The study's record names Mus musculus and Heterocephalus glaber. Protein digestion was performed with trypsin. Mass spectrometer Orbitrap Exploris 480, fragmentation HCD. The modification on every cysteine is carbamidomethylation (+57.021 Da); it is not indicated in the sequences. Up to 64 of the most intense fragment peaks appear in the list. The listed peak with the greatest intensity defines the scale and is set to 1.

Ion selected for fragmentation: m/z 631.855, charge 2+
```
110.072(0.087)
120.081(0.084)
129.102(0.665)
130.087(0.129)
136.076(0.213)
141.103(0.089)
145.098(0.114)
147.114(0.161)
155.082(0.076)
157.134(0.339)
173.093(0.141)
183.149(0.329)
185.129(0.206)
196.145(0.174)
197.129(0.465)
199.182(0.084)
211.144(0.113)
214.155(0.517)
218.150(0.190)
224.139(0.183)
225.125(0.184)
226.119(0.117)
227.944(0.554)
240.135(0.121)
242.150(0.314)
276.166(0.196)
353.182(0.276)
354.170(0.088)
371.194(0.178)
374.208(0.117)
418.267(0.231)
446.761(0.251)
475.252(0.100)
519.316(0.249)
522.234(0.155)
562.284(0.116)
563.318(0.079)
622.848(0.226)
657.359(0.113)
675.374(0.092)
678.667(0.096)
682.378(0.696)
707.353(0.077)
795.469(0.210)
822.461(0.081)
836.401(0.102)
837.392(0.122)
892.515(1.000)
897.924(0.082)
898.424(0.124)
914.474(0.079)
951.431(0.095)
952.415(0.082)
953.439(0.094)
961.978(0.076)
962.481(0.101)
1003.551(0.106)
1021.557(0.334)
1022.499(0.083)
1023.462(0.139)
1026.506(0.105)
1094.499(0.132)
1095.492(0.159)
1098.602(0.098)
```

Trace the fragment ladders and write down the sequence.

The neutral mass calculated from the precursor m/z 631.855 and charge 2+ is 1261.695 Da.

y ions in order from the C-terminus, measured from water plus a proton (19.018):
y1 147.114: +128.096 = K
y2 218.150: +71.036 = A
y4 418.267: +200.117 = a gap that fits L/I + S, or T + V (order open)
y5 519.316: +101.049 = T
y6 682.378: +163.062 = Y
y7 795.469: +113.091 = L/I
y8 892.515: +97.046 = P
y9 1021.557: +129.042 = E
Step from the final y ion to the whole peptide (MH+): 241.15 = a gap that fits L/I + Q (order open)

With a proton (1.007) as the starting point, the b ladder from the N-terminus reads:
b2 242.150: +241.143 = a gap that fits L/I + Q (order open)
b3 371.194: +129.044 = E

Sequence with mass gaps: <241.143>EPLYT<200.117>AK. Leu and Ile weigh the same, so both are written L.

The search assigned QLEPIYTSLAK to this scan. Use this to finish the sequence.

The gap of 241.143 is QL, calculated 241.143.
The gap of 200.117 is SL, calculated 200.116.
Total: 1261.692 Da calculated, 1261.695 Da from the precursor.

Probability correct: 0.99
Fragment ions:
- y8, 892.515
- y6, 682.378
- y1-H2O, 129.102
- a2, 214.155
- LA-CO internal, 157.134
- y9, 1021.557
- PI-CO internal, 183.149
- b2, 242.150
- b3-H2O, 353.182
- y8(2+), 446.761
- y5, 519.316
- y4, 418.267
- precursor-H2O(2+), 622.848
- imm(Y), 136.076
- y7, 795.469
- LA internal, 185.129
- y2, 218.150
- b2-NH3, 225.125
- b2-H2O, 224.139
- b3, 371.194
- y1, 147.114
- y1-NH3, 130.087
- PIY internal, 374.208
- PIYTS internal, 562.284
- PI internal, 211.144
- y9-H2O, 1003.551
- PIYTSL internal, 675.374
- b3-NH3, 354.170
- b5-H2O, 563.318